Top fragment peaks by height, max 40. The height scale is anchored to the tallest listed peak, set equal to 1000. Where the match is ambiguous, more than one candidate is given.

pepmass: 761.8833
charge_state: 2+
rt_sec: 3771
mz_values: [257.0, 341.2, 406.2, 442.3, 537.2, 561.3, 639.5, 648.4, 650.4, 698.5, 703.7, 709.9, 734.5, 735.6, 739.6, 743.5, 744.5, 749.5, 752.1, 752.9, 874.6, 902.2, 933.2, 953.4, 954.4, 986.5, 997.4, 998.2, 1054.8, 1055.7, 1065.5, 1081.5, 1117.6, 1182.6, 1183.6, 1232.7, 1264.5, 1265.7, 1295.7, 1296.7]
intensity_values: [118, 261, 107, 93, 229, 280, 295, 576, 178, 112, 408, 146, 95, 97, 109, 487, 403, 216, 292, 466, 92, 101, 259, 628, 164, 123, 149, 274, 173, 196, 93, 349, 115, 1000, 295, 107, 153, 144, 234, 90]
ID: NLLTQGM[Oxidation]VLMDGSK
How sure: secure, 99%
Modified residues: oxidation on M7
Precursor mass error: -0.7 ppm
Intensity explained: 57%
From protein: Leucine--tRNA ligase (leuS, Q182K8)
Measured neutral mass: 1521.752 Da
Residues the ladder does not order: N1-L2, G6-M7, G12-K14
Fragment annotation:
y4	406.2
y5	537.2
y6	650.4
y7	749.5
y9	953.4
y10	1081.5
y11	1182.6
y12	1295.7
y12(2+)	648.4
b3	341.2
b4	442.3
b9	986.5
b10	1117.6
b11	1232.7
y12-H2O(2+)	639.5
precursor-H2O(2+)	752.9
y9+i	954.4
y11+i	1183.6
y12+i	1296.7

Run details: The sample is from Clostridioides difficile 630. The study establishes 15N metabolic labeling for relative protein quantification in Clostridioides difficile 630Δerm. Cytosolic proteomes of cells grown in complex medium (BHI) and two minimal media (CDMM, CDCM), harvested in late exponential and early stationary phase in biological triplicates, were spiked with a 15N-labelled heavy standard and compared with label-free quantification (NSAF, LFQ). Conditions of this sample: strain: 630Δerm; material: cells; extract: cytosolic protein fraction; medium: brain heart infusion (BHI) complex medium; time: late exponential phase; internal standard: 15N-labelled cells grown on 15N-CDCM. The sample was digested using trypsin. MS2 spectra: CID, acquired on LTQ Orbitrap Velos. Low-resolution MS/MS; allow 0.5 m/z on fragment masses.